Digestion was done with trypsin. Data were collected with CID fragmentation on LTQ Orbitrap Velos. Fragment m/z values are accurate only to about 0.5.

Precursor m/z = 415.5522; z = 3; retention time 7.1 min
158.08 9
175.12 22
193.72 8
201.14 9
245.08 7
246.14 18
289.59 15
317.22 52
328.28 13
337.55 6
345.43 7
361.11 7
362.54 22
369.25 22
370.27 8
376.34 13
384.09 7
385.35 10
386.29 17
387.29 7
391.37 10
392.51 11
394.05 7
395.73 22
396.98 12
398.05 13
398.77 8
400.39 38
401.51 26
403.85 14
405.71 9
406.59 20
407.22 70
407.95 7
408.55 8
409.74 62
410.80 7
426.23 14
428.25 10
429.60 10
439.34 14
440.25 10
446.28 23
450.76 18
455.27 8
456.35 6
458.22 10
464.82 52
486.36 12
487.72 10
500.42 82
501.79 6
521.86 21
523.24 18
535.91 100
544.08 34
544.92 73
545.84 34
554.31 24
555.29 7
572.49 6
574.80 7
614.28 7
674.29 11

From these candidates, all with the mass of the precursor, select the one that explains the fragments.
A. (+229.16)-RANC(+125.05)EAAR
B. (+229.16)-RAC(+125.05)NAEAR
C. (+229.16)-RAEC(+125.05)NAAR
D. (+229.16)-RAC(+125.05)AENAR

Answer: A

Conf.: 0.99
Fragment matches:
158.08 y1-NH3
175.12 y1
193.72 b1++
246.14 y2
317.22 y3
386.29 b1
391.37 b4-H2O++
400.39 b4++
409.74 precursor-H2O+++
439.34 b2-H2O
446.28 y4
464.82 b5++
500.42 b6++
535.91 b7++
554.31 b3-NH3
555.29 b3-NH3 iso1
674.29 y5